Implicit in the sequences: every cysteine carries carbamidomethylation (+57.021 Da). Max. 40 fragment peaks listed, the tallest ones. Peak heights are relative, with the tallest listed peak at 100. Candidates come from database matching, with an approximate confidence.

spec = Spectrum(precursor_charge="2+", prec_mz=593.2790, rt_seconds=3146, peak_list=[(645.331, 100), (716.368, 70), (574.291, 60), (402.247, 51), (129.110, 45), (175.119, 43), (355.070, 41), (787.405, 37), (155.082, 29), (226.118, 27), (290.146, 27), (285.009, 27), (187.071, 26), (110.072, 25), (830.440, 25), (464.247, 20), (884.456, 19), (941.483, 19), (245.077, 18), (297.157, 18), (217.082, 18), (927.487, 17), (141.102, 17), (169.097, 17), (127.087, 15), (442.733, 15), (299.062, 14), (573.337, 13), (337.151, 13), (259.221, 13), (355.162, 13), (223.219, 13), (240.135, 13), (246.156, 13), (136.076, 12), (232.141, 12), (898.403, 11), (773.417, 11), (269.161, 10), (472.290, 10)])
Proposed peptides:
  DEGPAAAGDGLGR [0.99]
Modified residues: none | Formula: C47H76N16O20 | Theoretical neutral mass: 1184.5422 Da | Share of listed intensity explained: 64% | Bonds covered: 9 of 12 | Protein: Solute carrier family 12 member 2 (SLC12A2, P55011) | Protein positions: 58-70 | Species: Homo sapiens | Observed mass: 1184.543 Da | Residues whose order the peaks leave open: D1-E2, G8-D9, G10-L11
Ion assignments:
- 127.09: internal GP-CO
- 141.10: internal PA-CO
- 155.08: internal GP
- 169.10: internal PA
- 175.12: y1
- 187.07: internal EG
- 217.08: a2
- 226.12: internal GPA
- 232.14: y2
- 240.14: internal PAA
- 245.08: b2
- 297.16: internal GPAA
- 355.16: internal EGPA
- 402.25: y4
- 442.73: y10++
- 574.29: y6
- 645.33: y7
- 716.37: y8
- 787.41: y9
- 884.46: y10
- 941.48: y11

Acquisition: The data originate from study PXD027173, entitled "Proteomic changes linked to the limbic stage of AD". The biological material was derived from Homo sapiens. Recorded for this sample: material: brain tissue, entorhinal cortex; clinical group: Alzheimer's disease (Braak stage III-IV); extract: NAS-d3 chemical acetylation, unenriched peptides (global proteome and acetylome). Digestion of the proteins employed trypsin. Mass spectrometer Q Exactive HF, fragmentation HCD.